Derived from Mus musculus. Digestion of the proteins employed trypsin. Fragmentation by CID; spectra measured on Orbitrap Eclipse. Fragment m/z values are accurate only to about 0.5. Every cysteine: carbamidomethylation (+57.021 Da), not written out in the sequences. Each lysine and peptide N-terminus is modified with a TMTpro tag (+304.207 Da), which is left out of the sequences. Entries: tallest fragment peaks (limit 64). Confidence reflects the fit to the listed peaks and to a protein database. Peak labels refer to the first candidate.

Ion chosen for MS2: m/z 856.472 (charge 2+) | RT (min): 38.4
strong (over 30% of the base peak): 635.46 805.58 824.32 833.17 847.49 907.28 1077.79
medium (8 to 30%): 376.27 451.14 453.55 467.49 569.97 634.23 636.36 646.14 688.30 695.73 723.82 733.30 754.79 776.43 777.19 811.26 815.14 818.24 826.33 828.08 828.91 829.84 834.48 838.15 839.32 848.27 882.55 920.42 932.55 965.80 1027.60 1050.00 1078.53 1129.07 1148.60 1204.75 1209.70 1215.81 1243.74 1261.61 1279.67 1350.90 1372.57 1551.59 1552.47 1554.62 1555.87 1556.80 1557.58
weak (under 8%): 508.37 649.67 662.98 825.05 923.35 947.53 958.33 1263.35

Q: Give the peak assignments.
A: y1 (451.14), y3 (635.46), y5 (805.58), y6 (920.42), y9 (1279.67), y10 (1350.90), b6 (907.28), b8 (1077.79), b10 (1261.61), b7-NH3 (947.53), b10-H2O (1243.74), p-H2O++ (847.49), y3 iso1 (636.36)

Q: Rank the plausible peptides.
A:
#1 GATEEDGIPSK | secure, 99%

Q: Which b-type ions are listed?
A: b6, b8 and b10.

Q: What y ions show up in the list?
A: y1, y3, y5, y6, y9 and y10.

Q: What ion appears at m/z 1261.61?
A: The peak at m/z 1261.61 is assigned to b10, which represents the first 10 residues (GATEEDGIPS), charge 1+.